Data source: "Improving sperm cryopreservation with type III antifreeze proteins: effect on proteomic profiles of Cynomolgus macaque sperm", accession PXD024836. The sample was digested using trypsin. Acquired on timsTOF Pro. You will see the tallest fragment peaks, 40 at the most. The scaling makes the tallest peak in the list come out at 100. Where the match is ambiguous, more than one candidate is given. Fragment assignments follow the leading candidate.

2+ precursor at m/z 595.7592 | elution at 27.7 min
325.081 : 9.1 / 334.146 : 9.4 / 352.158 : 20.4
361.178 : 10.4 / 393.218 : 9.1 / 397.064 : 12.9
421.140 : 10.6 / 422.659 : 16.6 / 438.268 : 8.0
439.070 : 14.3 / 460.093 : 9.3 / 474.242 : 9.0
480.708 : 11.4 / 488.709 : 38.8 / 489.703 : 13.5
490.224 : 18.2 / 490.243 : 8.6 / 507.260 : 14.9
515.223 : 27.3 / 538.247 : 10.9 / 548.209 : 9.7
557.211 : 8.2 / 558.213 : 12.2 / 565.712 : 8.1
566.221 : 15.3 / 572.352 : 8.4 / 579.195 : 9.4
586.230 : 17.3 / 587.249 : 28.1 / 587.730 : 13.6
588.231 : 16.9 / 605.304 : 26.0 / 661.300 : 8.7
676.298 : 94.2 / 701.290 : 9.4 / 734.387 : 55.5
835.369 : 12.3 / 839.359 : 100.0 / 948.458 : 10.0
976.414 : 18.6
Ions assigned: 361.178 -> y3; 490.224 -> y4; 676.298 -> y5; 839.359 -> y6; 976.414 -> y7; 488.709 -> y7^2; 538.247 -> y8^2; 352.158 -> b3; 515.223 -> b4; 701.290 -> b5; 334.146 -> b3-H2O; 587.249 -> p-NH3^2
Interpretation: DVHYWEEGR [99%]
Modified residues: none
Molecular formula: C53H71N15O17
Precursor mass error: -9.6 ppm
Explained intensity: 50%
Bonds covered: 6 of 8
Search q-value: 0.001
Measured neutral mass: 1189.504 Da
Termini: one end was not made by the enzyme